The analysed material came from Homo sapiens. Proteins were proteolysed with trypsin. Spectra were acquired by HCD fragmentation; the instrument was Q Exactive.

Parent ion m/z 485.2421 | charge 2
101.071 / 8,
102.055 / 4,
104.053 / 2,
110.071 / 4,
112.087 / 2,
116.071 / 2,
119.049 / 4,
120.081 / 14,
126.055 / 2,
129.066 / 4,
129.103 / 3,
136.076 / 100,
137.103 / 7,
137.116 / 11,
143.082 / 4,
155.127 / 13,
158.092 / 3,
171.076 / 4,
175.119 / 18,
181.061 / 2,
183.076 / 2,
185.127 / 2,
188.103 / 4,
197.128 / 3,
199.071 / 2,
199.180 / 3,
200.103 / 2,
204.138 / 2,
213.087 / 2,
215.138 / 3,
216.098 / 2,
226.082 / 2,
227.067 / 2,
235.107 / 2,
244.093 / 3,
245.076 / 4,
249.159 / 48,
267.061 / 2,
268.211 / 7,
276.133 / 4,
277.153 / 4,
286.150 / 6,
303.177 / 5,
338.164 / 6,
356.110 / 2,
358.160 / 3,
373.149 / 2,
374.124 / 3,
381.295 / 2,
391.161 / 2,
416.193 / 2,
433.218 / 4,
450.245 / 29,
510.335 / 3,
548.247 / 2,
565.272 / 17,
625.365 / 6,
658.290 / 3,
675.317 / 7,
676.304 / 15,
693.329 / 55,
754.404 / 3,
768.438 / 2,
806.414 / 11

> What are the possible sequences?
YIQDFQR (prob. 99%)

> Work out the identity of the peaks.
175.119 y1+ | 303.177 y2+ | 450.245 y3+ | 565.272 y4+ | 693.329 y5+ | 806.414 y6+ | 277.153 b2+ | 158.092 y1-NH3+ | 286.150 y2-NH3+ | 433.218 y3-NH3+ | 548.247 y4-NH3+ | 675.317 y5-H2O+ | 676.304 y5-NH3+ | 338.164 y5-H2O++ | 249.159 a2+ | 216.098 QD-CO internal | 244.093 QD internal | 276.133 FQ internal | 391.161 QDF internal | 101.071 Q immonium | 112.087 R-NH3 immonium | 120.081 F immonium | 136.076 Y immonium

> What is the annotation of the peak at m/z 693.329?
m/z 693.329 represents y5+, namely the last 5 residues (QDFQR), charge 1+.

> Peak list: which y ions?
y1, y2, y3, y4, y5 and y6.

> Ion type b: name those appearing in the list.
b2.

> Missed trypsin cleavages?
The peptide contains none.